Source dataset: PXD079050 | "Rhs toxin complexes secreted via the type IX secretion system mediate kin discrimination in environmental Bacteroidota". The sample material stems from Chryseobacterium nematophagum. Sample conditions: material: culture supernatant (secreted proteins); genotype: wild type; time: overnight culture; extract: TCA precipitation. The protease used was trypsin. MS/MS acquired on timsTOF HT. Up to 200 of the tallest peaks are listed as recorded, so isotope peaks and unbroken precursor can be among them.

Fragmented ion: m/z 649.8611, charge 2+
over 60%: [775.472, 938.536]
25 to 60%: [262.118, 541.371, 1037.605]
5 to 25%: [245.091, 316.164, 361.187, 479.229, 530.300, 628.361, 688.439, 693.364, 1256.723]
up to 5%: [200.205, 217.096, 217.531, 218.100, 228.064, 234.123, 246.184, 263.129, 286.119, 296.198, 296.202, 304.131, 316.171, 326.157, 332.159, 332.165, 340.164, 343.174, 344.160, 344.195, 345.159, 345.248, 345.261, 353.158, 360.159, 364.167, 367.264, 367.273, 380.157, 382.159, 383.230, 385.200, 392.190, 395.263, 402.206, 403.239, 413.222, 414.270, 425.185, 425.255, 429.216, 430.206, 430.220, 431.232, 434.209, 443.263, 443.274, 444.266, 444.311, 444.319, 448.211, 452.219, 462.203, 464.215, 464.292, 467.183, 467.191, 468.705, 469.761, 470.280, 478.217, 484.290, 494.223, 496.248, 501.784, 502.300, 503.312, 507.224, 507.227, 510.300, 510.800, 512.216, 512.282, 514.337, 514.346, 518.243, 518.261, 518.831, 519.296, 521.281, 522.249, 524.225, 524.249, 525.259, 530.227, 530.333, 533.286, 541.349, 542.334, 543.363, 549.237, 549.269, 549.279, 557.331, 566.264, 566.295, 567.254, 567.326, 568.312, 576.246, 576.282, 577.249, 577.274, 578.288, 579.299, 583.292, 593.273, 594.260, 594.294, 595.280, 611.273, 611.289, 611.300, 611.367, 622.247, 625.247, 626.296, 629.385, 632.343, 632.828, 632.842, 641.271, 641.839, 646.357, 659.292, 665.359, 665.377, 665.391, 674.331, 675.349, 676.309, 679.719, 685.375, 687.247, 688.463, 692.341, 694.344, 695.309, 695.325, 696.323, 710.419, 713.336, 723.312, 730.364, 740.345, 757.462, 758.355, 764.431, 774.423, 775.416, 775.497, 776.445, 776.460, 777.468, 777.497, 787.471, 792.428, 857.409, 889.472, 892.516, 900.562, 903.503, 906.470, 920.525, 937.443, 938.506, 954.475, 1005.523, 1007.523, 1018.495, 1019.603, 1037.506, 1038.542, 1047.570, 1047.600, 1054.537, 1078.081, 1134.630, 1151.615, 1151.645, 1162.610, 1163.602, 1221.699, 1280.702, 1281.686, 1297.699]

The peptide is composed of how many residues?
The peptide has 11 residues.

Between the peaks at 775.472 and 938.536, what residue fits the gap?
That is a gap of 163.064, so it matches tyrosine (Y) (residue mass 163.063).

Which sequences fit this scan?
1) FNVYSFPVVVK - 99%

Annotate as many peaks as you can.
234.123 is a2 | 245.091 is b2-NH3 | 246.184 is y2 | 262.118 is b2 | 296.198 is internal-PVV | 332.159 is internal-SFP | 343.174 is b3-H2O | 344.160 is b3-NH3 | 344.195 is internal-FPV | 345.248 is y3 | 361.187 is b3 | 395.263 is internal-PVVV | 431.232 is internal-SFPV | 443.263 is internal-FPVV | 444.266 is internal-FPVV isotope | 444.319 is y4 | 464.215 is internal-NVYS | 507.227 is b4-NH3 | 510.300 is y9-H2O++ | 524.249 is b4 | 541.371 is y5 | 567.326 is y10-H2O++ | 583.292 is a5 | 593.273 is b5-H2O | 594.260 is b5-NH3 | 611.289 is b5 | 688.439 is y6 | 740.345 is b6-H2O | 757.462 is y7-H2O | 758.355 is b6 | 775.472 is y7 | 920.525 is y8-H2O | 937.443 is b8-NH3 | 938.536 is y8 | 954.475 is b8 | 1019.603 is y9-H2O | 1037.605 is y9 | 1134.630 is y10-NH3 | 1151.645 is y10

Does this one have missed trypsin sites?
None were missed.